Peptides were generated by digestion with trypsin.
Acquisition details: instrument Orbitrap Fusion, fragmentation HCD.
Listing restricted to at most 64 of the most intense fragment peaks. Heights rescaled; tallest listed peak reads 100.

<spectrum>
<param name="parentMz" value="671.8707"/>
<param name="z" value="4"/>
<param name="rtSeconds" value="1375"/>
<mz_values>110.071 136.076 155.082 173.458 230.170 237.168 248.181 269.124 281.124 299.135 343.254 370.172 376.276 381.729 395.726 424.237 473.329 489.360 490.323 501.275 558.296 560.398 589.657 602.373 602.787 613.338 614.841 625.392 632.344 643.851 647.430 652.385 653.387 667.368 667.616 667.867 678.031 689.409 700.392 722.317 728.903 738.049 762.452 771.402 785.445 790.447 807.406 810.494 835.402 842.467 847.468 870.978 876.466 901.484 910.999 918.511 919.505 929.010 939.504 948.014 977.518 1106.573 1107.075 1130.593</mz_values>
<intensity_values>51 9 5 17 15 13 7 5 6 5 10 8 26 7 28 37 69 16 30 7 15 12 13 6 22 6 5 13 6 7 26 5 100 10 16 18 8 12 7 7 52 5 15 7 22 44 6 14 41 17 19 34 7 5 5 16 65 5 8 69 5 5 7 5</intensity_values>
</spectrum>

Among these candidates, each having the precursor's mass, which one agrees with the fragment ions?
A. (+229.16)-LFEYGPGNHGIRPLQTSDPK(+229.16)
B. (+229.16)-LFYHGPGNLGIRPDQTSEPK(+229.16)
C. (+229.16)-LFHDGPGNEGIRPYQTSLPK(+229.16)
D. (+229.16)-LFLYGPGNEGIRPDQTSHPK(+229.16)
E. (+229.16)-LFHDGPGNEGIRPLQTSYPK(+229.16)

Candidate B.

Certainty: confident, 99%
Peak labels: imm. H 110.071; imm. Y 136.076; internal GP 155.082; tag ion 230.170; y(2)++ 237.168; internal PGN 269.124; b(1)+ 343.254; y(1)+ 376.276; b(4)++ 395.726; b(5)++ 424.237; y(2)+ 473.329; b(2)+ 490.323; b(7)++ 501.275; b(8)++ 558.296; b(14)+++ 589.657; y(3)+ 602.373; y(15)+++ 613.338; b(9)++ 614.841; a(3)+ 625.392; b(15)+++ 632.344; y(9)++ 643.851; b(3)+ 653.387; precursor-H2O++++ 667.368; precursor-NH3++++ 667.616; precursor-NH3++++ isotope 667.867; y(17)+++ 678.031; y(4)+ 689.409; y(10)++ 700.392; y(11)++ 728.903; b(18)+++ 738.049; a(4)+ 762.452; y(12)++ 785.445; b(4)+ 790.447; y(13)++ 842.467; b(5)+ 847.468; y(14)++ 870.978; y(6)-NH3+ 901.484; y(15)-NH3++ 910.999; y(6)+ 918.511; y(15)++ 919.505; b(15)-NH3++ 939.504; b(15)++ 948.014; b(18)++ 1106.573; b(18)++ isotope 1107.075; y(8)+ 1130.593
Probable co-eluting peptide: (+229.16)-AC(+57.02)M(+15.99)GGLPSNAYSAIK(+229.16) (3+, m/z 672.02): y(2)+ 489.360; y(3)+ 560.398; y(4)+ 647.430; b(5)+ 722.317; y(5)+ 810.494; b(6)+ 835.402